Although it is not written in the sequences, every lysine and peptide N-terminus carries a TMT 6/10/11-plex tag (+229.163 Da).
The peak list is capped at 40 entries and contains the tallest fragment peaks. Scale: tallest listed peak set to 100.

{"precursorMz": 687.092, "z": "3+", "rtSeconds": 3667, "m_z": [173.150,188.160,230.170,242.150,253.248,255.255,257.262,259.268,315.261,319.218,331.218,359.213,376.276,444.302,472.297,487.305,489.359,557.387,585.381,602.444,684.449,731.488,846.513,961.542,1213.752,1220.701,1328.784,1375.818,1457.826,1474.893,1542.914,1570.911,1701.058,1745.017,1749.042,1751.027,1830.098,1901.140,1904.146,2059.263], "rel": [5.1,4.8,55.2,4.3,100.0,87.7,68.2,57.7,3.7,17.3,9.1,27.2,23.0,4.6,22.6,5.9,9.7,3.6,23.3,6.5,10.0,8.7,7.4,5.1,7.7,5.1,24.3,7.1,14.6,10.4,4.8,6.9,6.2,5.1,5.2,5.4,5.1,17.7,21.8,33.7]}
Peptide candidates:
* ELLVGKDDELLK [0.99]
Modifications: only the fixed ones; Formula: C85[13C]12H166N17[15N]3O27; Calculated monoisotopic mass: 2058.2545 Da; Backbone bonds with an ion: 10 of 11; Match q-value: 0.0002; Protein: NAD(P)-binding domain-containing protein (KIW84_034442, A0A9D4Y402); Observed mass: 2058.254 Da; Stretches of unproven order: G5-K6
Fragment assignments:
- tag ion, 230.170
- p, 2059.263
- b1, 359.213
- b8, 1328.784
- b3, 585.381
- y1, 376.276
- b2, 472.297
- b9, 1457.826
- y9, 1474.893
- b4, 684.449
- y2, 489.359
- a1, 331.218
- y4, 731.488
- b7, 1213.752
- y5, 846.513
- y8, 1375.818
- b10, 1570.911
- y3, 602.444
- y11, 1701.058
- y6, 961.542
- a10, 1542.914
- a2, 444.302
- a3, 557.387

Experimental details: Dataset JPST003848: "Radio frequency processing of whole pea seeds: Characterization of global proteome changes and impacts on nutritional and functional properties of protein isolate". Sample species: Lathyrus oleraceus subsp. oleraceus. Recorded for this sample: material: seed protein isolate. Proteolysis: trypsin. Tandem mass spectra were obtained on Q Exactive.